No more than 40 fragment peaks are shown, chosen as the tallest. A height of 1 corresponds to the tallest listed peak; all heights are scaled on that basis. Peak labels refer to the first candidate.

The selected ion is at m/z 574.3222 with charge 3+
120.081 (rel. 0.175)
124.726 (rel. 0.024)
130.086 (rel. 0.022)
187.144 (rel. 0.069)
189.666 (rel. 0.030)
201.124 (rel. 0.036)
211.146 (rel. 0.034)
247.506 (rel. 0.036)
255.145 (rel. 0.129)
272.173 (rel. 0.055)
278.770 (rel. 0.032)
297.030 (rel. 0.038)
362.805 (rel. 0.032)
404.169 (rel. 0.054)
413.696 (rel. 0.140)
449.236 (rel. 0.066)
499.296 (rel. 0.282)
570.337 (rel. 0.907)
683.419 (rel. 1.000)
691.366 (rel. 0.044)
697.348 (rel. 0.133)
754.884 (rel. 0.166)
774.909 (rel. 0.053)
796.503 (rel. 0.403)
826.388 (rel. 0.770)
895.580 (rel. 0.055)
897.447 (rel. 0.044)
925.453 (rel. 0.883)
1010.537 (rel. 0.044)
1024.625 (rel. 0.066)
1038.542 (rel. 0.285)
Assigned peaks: y2+ +PR at 272.173 | y4+ +NL at 499.296 | y5+ +A at 570.337 | y6+ +L at 683.419 | y7+ +L at 796.503 | y8+ +V at 895.580 | y9+ +E at 1024.625 | b3+ +SC(cam)R at 404.169 | b6+ +PPV at 697.348 | b7+ +E at 826.388 | b7++ at 413.696 | b8+ +V at 925.453 | b9+ +L at 1038.542 | y2-NH3+ at 255.145 | internal LP at 211.146
Assignment: SC(cam)RPPVEVLLANLPR
ID confidence: 0.99
Modified residues: carbamidomethylation on C2
Molecular formula: C75H129N23O21S
Theoretical neutral mass: 1719.9454 Da
Mass error: -0.4 ppm
Intensity explained: 85%
Bonds covered: 8 of 14
From protein: Methionine synthase reductase (LOC113505823, A0A7E5WWD1)
Location: 217-231
Organism: Trichoplusia ni
Precursor neutral mass: 1719.945 Da
Order not fixed by the main ion series: S1-R3, P4-V6, N12-L13, P14-R15

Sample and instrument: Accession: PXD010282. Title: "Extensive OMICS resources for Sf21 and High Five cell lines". Organisms in this study: Spodoptera frugiperda and Trichoplusia ni. Sample details: strain: High Five; material: cells; extract: tryptic peptides, high pH reversed-phase prefractionated; method: MaxQuant Andromeda peak list, HCD FTMS. Protease used: trypsin. Peaks come from MaxQuant's processed lists, in which most multiply charged fragments are given as 1+.